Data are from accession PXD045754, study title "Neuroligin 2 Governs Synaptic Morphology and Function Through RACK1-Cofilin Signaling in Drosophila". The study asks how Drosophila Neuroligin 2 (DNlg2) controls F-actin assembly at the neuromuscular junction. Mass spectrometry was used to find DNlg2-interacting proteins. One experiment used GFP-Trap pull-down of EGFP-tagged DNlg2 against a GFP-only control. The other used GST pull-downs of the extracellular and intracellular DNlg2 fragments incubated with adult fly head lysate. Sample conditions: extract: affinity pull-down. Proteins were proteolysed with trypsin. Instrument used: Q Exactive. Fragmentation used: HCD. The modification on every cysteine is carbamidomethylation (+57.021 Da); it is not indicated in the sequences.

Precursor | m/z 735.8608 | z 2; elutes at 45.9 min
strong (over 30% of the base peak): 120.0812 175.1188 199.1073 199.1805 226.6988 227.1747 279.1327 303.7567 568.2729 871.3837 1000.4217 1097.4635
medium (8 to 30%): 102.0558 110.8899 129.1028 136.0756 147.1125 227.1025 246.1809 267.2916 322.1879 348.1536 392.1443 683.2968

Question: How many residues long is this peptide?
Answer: Residues: 12.

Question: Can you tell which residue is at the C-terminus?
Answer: R = arginine.

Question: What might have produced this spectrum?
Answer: IIFPETSDETYR (confidence 99%)

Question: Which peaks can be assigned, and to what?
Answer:
E immonium: 102.0558
F immonium: 120.0812
Y immonium: 136.0756
y1: 175.1188
internal-PE-CO: 199.1073
a2: 199.1805
internal-PE: 227.1025
b2: 227.1747
y4: 568.2729
y5: 683.2968
y7: 871.3837
y8: 1000.4217
y9: 1097.4635

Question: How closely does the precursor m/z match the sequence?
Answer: Calc. m/z 735.8592, error +2.2 ppm.

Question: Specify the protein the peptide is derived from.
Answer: Fat body protein 2 (Pdh, Q9VV42), residues 214 to 225.

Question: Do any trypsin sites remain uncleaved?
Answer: Zero missed sites.

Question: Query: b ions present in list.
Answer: b2.